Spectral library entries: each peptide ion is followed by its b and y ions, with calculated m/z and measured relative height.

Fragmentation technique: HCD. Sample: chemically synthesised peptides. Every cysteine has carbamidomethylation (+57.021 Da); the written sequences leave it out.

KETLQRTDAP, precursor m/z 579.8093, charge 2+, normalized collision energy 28
<pre>
1043.548  21% b9
1030.516  40% y9
972.511  18% b8
901.474  58% y8
800.426  12% y7
687.342  15% y6
559.283  9% y5
522.278  100% b9++
515.762  2% y9++
486.759  59% b8++
429.246  3% b7++
359.193  4% b3
258.145  9% b2
187.108  18% y2
116.071  31% y1
</pre>

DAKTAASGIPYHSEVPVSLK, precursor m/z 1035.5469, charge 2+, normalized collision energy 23
<pre>
1527.744  15% b15
1512.806  7% y14
1425.774  8% y13
1255.668  100% y11
1212.601  4% b12
1075.542  4% b11
995.552  4% y9
978.033  24% y19++
962.494  28% b19++
942.515  4% y18++
905.952  3% b18++
878.467  11% y17++
858.493  4% y8
815.426  82% b9
702.342  5% b8
645.320  9% b7
642.419  9% y6
558.288  6% b6
543.350  38% y5
487.251  9% b5
416.214  3% b4
347.229  8% y3
</pre>

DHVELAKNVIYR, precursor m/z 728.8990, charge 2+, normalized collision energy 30
<pre>
1282.679  2% b11
1204.705  53% y10
1119.616  2% b10
1105.636  95% y9
1006.532  2% b9
976.594  42% y8
863.510  54% y7
792.473  26% y6
671.385  57% y11++
665.325  12% b6
664.378  19% y5
602.856  22% y10++
594.288  17% b5
550.335  2% y4
488.801  1% y8++
481.204  32% b4
451.266  6% y3
352.162  55% b3
338.182  6% y2
253.093  100% b2
175.119  12% y1
</pre>

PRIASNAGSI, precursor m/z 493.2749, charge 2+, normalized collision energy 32
<pre>
854.448  48% b9
767.416  100% b8
710.394  43% b7
639.357  67% b6
525.314  10% b5
438.282  11% b4
427.728  6% b9++
384.212  8% b8++
367.245  2% b3
355.701  16% b7++
347.193  10% y4
320.182  18% b6++
276.155  4% y3
254.161  9% b2
219.134  47% y2
132.102  53% y1
</pre>

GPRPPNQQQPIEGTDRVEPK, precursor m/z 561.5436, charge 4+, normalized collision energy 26
<pre>
1030.516  3% y9
1003.507  3% b9
901.474  2% y8
875.448  5% b8
812.918  2% y14++
748.889  7% y13++
747.390  7% b7
697.031  2% y18+++
684.859  14% y12++
667.336  1% b18+++
644.997  3% y17+++
620.830  100% y11++
619.331  12% b6
572.304  4% y10++
542.281  1% y14+++
515.762  4% y9++
502.257  28% b9++
451.241  4% y8++
438.228  19% b8++
414.223  10% y11+++
408.235  1% b4
374.198  12% b7++
311.183  5% b3
310.169  4% b6++
253.148  2% b5++
244.166  13% y2
</pre>

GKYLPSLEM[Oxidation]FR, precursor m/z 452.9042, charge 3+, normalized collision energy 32
<pre>
895.434  3% y7
798.381  25% y6
759.440  5% b7
711.349  32% y5
646.356  32% b6
598.265  100% y4
559.324  4% b5
518.263  2% b9++
469.223  50% y3
462.271  73% b4
448.221  20% y7++
356.178  4% y5++
349.187  20% b3
323.682  3% b6++
322.187  34% y2
280.166  15% b5++
235.115  2% y3++
186.124  22% b2
175.119  21% y1
</pre>